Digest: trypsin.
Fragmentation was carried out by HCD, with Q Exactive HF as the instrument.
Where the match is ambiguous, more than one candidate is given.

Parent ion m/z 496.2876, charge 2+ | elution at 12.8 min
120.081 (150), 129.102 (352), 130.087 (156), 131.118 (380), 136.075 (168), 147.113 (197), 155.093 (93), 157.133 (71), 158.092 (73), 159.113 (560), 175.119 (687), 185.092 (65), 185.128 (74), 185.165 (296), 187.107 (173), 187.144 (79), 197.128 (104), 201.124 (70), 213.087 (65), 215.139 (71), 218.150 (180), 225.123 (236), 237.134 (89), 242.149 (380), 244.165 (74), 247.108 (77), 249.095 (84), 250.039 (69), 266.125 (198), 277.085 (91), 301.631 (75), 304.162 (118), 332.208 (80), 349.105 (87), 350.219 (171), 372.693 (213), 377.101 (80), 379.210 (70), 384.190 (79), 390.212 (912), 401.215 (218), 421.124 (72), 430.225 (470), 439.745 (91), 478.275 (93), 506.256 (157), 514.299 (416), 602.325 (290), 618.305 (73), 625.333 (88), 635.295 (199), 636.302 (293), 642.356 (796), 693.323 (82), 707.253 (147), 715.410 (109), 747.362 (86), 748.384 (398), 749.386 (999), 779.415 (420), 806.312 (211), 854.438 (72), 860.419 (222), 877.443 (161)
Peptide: LVHQLPER
ID confidence: almost certain
Modified residues: none | Calculated monoisotopic mass: 990.5611 Da | Mass error: -0.4 ppm | Share of listed intensity explained: 34% | Bond coverage: 7 of 7 | Specificity: one end was not made by the enzyme | Order not shown by the fragments: none
Annotation:
158.092	y1-NH3+
175.119	y1+
185.165	a2+
304.162	y2+
332.208	b3-H2O+
350.219	b3+
379.210	HQL internal
384.190	y3-NH3+
390.212	y6++
401.215	y3+
439.745	y7++
478.275	b4+
514.299	y4+
625.333	y5-NH3+
642.356	y5+
779.415	y6+